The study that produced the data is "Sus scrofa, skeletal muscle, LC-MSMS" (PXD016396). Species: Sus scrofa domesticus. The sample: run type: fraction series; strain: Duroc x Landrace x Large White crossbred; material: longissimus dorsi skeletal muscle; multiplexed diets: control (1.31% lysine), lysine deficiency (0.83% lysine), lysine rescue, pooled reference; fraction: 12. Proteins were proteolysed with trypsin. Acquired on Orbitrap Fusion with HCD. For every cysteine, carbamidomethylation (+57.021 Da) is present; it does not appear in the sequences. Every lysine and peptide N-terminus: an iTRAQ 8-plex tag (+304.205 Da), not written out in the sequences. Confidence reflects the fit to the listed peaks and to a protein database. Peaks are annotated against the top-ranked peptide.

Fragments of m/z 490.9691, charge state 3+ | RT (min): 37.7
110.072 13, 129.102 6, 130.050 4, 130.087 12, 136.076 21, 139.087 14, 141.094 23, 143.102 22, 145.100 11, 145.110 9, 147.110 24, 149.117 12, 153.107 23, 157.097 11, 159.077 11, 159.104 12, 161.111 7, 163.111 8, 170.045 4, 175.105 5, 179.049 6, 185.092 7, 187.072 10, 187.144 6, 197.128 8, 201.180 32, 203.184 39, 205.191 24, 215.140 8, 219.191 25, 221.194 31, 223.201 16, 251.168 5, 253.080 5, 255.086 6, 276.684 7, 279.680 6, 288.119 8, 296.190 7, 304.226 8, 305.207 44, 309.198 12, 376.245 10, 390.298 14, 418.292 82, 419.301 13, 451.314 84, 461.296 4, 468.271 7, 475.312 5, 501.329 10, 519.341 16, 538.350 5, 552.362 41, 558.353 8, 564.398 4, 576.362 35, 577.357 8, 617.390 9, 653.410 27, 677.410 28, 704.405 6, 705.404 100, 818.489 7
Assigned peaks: y1 at 451.31, y2 at 552.36, y2++ at 276.68, y3 at 653.41, b1 at 418.29, b2 at 519.34, b3 at 576.36, b4 at 705.40, b5 at 818.49, y6-NH3++ at 468.27, b2-H2O at 501.33, b3-H2O at 558.35, a1 at 390.30, a4 at 677.41, internal-TGE at 288.12
Sequence: ITGEITTK
Estimated confidence: firm
Modifications: only the fixed ones | Formula: C51[13C]14H115N15[15N]2O20 | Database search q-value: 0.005 | Observed mass: 1469.885 Da | Residues the ladder does not order: none